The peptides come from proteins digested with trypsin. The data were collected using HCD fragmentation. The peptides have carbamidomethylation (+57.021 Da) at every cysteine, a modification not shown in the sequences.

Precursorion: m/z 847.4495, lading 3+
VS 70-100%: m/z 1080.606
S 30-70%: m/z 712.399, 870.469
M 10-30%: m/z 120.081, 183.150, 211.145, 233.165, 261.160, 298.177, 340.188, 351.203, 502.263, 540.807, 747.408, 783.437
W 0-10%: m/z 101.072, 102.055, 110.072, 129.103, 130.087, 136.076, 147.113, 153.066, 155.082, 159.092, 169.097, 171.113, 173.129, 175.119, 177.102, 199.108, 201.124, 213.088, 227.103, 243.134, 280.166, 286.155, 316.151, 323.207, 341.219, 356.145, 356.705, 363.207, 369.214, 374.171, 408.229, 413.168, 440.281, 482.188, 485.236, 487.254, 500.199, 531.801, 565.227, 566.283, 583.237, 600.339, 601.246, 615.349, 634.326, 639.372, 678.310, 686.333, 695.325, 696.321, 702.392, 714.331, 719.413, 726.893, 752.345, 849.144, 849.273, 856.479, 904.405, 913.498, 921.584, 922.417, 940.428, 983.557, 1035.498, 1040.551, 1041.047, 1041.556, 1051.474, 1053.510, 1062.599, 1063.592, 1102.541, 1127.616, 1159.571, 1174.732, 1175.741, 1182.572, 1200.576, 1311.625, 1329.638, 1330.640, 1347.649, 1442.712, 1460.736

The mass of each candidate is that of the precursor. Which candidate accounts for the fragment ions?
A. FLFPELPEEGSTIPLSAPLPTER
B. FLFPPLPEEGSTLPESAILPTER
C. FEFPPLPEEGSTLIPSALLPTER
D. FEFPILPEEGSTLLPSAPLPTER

Answer: A (FLFPELPEEGSTIPLSAPLPTER).

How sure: 99%
Labelled peaks:
imm. E 102.055
imm. F 120.081
AP internal 169.097
PT-CO internal 171.113
LS-CO internal 173.129
y1 175.119
LP-CO internal 183.150
PT internal 199.108
LS internal 201.124
LP internal 211.145
PE internal 227.103
a2 233.165
EL internal 243.134
b2 261.160
PLS-H2O internal 280.166
y2-H2O 286.155
PLS internal 298.177
PEL internal 340.188
PEE internal 356.145
y6++ 356.705
PLSA internal 369.214
FPE internal 374.171
b3 408.229
PEEG internal 413.168
y4-NH3 485.236
LFPE internal 487.254
PEEGS internal 500.199
y4 502.263
y10-H2O++ 531.801
y10++ 540.807
PELPE internal 566.283
PEEGST internal 601.246
y5 615.349
b5 634.326
PELPEE internal 695.325
y6 712.399
a6 719.413
b6 747.408
y7 783.437
y8 870.469
y9 983.557
y10-H2O 1062.599
y10 1080.606
b9 1102.541
b10 1159.571
b12-H2O 1329.638
b12-H2O iso1 1330.640
b12 1347.649
b13-H2O 1442.712
b13 1460.736